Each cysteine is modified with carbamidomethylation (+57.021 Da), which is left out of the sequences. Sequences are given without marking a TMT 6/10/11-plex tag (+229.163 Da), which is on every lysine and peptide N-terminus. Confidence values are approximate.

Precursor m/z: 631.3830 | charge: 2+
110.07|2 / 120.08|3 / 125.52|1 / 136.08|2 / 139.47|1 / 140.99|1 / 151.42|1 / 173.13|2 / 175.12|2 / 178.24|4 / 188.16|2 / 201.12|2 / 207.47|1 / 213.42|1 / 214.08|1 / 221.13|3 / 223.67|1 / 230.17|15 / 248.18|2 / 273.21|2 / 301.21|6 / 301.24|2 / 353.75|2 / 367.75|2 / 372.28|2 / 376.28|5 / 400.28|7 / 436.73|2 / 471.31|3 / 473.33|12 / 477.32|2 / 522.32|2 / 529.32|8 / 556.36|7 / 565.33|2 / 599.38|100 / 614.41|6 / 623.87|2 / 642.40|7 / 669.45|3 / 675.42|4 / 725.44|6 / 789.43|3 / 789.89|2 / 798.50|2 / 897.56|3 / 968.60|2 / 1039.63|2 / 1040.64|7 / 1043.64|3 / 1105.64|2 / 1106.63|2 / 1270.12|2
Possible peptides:
#1 AVEIM[Oxidation]PK (prob. 99%)
Chemical formula: C51[13C]8H102N10[15N]2O15S
Theoretical neutral mass: 1260.7517 Da
Precursor error: -0.2 ppm
Intensity explained: 72%
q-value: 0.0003
Observed mass: 1260.751 Da
Order not fixed by the main ion series: none
Peak assignments:
110.07|2 <n/a> / 120.08|3 <n/a> / 125.52|1 <n/a> / 136.08|2 <n/a> / 139.47|1 <n/a> / 140.99|1 <n/a> / 151.42|1 <n/a> / 173.13|2 <n/a> / 175.12|2 <n/a> / 178.24|4 <n/a> / 188.16|2 <n/a> / 201.12|2 <n/a> / 207.47|1 <n/a> / 213.42|1 <n/a> / 214.08|1 <n/a> / 221.13|3 <n/a> / 223.67|1 <n/a> / 230.17|15 <whole tag> / 248.18|2 <n/a> / 273.21|2 <a1> / 301.21|6 <b1> / 301.24|2 <n/a> / 353.75|2 <n/a> / 367.75|2 <n/a> / 372.28|2 <a2> / 376.28|5 <y1> / 400.28|7 <b2> / 436.73|2 <n/a> / 471.31|3 <n/a> / 473.33|12 <y2> / 477.32|2 <n/a> / 522.32|2 <n/a> / 529.32|8 <b3> / 556.36|7 <y3-CH4SO> / 565.33|2 <n/a> / 599.38|100 <parent-CH4SO 2+> / 614.41|6 <a4> / 623.87|2 <n/a> / 642.40|7 <b4> / 669.45|3 <y4-CH4SO> / 675.42|4 <n/a> / 725.44|6 <b5-CH4SO> / 789.43|3 <b5> / 789.89|2 <n/a> / 798.50|2 <y5-CH4SO> / 897.56|3 <y6-CH4SO> / 968.60|2 <n/a> / 1039.63|2 <n/a> / 1040.64|7 <n/a> / 1043.64|3 <n/a> / 1105.64|2 <n/a> / 1106.63|2 <n/a> / 1270.12|2 <n/a>

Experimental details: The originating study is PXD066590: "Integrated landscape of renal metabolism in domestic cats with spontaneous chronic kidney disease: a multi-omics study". The sample material stems from Felis catus. Sample details: material: kidney medulla. Digestion: trypsin. Spectra were acquired on Orbitrap Fusion Lumos.